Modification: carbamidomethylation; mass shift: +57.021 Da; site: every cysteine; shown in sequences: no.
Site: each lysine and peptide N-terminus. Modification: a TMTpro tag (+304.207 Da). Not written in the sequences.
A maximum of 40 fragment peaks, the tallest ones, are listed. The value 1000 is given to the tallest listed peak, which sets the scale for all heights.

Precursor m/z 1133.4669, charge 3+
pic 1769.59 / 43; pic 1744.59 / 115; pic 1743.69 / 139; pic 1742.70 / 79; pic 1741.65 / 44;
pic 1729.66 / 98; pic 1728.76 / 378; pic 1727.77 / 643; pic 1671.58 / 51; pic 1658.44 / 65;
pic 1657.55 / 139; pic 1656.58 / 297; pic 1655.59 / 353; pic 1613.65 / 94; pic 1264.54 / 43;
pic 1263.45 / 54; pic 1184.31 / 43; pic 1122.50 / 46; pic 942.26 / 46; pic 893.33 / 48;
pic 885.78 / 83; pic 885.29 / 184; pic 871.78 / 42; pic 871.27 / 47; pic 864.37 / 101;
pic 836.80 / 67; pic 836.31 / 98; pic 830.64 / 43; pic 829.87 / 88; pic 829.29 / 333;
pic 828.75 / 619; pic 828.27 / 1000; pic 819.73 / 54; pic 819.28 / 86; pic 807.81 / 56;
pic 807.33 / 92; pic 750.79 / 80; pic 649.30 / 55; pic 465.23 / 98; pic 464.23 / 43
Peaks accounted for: 464.23 -> y3 +CER; 649.30 -> y5 +GQ; 1184.31 -> y9; 1655.59 -> y13; 828.27 -> y13++; 1769.59 -> y14 +N; 885.29 -> y14++; 942.26 -> y15++ +L; 465.23 -> b1 +C; 893.33 -> b5; 1743.69 -> b12; 819.28 -> y13-H2O++; 1656.58 -> y13 iso1; 1744.59 -> b12 iso1
Leading candidate: CPPAYGQCM[Oxidation]MLNPPNYCEMDGQCER
Probability: 50%
Close rivals: CPPAYGQCMM[Oxidation]LNPPNYCEMDGQCER, 35%; CPPAYGQCMMLNPPNYCEM[Oxidation]DGQCER, 5%
Too few site-determining ions to place the modification firmly.

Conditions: Derived from Macaca mulatta. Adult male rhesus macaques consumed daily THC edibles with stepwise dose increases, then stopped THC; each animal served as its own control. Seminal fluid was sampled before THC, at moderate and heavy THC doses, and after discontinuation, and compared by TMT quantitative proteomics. Sample details: run type: fraction series; material: seminal fluid; mixed conditions: pre-THC, moderate THC, heavy THC and post-discontinuation samples plus pooled reference. Proteolysis was carried out with trypsin. Acquired on Orbitrap Fusion. Fragment masses are of low resolution, good to about 0.5 m/z.